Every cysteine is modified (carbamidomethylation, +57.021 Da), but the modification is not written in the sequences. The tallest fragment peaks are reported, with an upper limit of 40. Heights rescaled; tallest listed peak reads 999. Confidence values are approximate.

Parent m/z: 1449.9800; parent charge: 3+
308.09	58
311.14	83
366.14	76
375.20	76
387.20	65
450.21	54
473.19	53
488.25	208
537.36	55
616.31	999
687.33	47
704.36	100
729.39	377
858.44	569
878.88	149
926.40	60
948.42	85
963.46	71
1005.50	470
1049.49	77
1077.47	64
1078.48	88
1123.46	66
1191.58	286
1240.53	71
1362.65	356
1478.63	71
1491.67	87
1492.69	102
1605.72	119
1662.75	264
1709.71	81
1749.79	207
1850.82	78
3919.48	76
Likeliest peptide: FQVTDLDEEYTDN(deam)WLAVYFFTSGNEGNWFEIQTDPR (more likely than not, 65%); else FQVTDLDEEYTDNWLAVYFFTSGNEGNWFEIQTDPR via the M+1 peak (less likely, 30%)
A deamidated peptide is hard to tell from a heavier isotope of the unmodified one.
Species: Homo sapiens
Ion assignments (best match): int YF 311.14, b3 375.20, y3 387.20, int DLDE 473.19, y4 488.25, y5 616.31, b6-NH3 687.33, b6 704.36, y6 729.39, y7 858.44, b8 948.42, y8 1005.50, b9 1077.47, y9 1191.58, b10 1240.53, y11 1362.65, y12 1491.67, y13 1605.72, y14 1662.75, y15 1749.79, y16 1850.82

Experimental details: The sample analysed here came from Homo sapiens. Sample details: material: serum antibodies; extract: desmoglein affinity-purified (bound) fraction; method: LC-MS/MS, Q Exactive Plus. Digest: trypsin. Acquired with HCD fragmentation.